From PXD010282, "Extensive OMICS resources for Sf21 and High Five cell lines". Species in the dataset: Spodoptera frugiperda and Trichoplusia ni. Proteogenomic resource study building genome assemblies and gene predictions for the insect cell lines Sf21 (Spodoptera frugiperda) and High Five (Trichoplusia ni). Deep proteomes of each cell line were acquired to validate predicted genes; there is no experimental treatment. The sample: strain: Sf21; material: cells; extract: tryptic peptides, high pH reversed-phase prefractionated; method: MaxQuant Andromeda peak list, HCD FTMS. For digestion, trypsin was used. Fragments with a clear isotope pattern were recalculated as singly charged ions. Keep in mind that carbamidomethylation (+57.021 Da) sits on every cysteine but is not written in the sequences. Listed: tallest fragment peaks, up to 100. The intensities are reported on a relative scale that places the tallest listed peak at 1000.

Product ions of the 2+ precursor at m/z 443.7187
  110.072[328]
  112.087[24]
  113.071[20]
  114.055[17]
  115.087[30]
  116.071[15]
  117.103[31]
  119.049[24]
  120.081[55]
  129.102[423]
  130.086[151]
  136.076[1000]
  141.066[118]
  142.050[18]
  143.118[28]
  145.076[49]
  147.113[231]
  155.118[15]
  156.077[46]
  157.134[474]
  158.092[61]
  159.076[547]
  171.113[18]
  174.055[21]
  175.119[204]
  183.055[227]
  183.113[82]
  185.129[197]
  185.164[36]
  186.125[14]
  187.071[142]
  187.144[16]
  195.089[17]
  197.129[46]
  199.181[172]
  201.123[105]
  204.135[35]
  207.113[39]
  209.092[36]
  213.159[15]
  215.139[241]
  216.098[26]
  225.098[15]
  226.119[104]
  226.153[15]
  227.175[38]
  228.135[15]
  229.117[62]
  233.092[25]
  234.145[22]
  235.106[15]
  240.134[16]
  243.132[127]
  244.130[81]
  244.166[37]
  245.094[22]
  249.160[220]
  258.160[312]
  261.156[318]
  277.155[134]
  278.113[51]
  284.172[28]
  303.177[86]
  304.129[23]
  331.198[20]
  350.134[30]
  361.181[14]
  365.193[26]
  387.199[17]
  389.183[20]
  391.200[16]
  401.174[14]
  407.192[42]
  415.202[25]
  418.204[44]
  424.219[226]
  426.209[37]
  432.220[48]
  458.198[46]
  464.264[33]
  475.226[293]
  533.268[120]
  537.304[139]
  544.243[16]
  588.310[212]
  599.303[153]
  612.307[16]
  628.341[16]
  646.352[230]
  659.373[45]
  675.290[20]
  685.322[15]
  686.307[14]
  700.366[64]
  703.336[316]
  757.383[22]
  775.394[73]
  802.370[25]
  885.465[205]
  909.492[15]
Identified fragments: Imm-Y = 136.08 | a2 = 159.08 | y1-18 = 129.10 | y2 = 261.16 | y1 = 147.11 | y3 = 424.22 | y1-17 = 130.09 | b2 = 187.07 | y4 = 537.30 | y2-17 = 244.13 | y5 = 700.37 | y3-17 = 407.19 | b3 = 350.13 | internal LYN = 391.20
Sequence: DAYLYNK
Posterior probability: 98%
Elemental formula: C41H59N9O13 | Calculated monoisotopic mass: 885.4232 Da | Precursor error: -0.4 ppm | Intensity explained: 35% | Backbone bonds with an ion: 5 of 6 | Order not fixed by the main ion series: D1-A2